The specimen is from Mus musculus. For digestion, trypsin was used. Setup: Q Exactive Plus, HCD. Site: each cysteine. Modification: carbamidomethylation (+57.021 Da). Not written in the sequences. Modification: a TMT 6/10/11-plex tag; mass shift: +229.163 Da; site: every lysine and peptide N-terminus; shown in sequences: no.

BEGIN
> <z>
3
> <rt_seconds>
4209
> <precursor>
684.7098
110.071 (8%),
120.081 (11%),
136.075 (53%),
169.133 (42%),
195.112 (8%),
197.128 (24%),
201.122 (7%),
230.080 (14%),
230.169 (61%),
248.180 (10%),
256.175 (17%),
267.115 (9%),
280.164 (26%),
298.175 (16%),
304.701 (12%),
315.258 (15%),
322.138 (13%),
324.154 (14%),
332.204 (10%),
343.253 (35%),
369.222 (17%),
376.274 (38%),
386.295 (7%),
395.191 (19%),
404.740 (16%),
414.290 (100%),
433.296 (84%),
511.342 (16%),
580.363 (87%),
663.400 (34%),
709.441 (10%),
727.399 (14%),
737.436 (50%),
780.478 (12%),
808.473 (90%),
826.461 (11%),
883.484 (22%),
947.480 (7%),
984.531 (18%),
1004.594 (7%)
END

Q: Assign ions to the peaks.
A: 376.274 (y(1) +K), 433.296 (y(2) +G), 580.363 (y(3) +F), 727.399 (y(4) +M(+15.99)), 947.480 (y(6) +GY), 343.253 (b(1) +I), 414.290 (b(2) +A), 511.342 (b(3) +P), 737.436 (b(5) +PE), 808.473 (b(6) +A), 1004.594 (b(8) +PV), 663.400 (y(4)-CH4SO), 826.461 (y(5)-CH4SO), 883.484 (y(6)-CH4SO), 984.531 (y(7)-CH4SO), 315.258 (a(1)), 386.295 (a(2)), 709.441 (a(5)), 780.478 (a(6)), 169.133 (int. PV-CO), 195.112 (int. PP), 197.128 (int. PV), 201.122 (int. VT), 280.164 (int. PVT-H2O), 298.175 (int. PVT), 322.138 (int. TGY), 324.154 (int. PPE), 395.191 (int. APPE), 120.081 (Imm-F), 136.075 (Imm-Y), 230.169 (cleaved tag)

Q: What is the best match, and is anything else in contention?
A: IAPPEAPVTGYM(+15.99)FGK
Confidence in the match: very high
Alternatives: -

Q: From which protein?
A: Poly [ADP-ribose] polymerase 1 (Parp1, P11103), residues 878 to 892.

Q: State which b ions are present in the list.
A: b1, b2, b3, b5, b6 and b8.

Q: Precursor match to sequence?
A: The m/z calculates to 684.7129, so the error is -4.5 ppm.

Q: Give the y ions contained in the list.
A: y1, y2, y3, y4 and y6.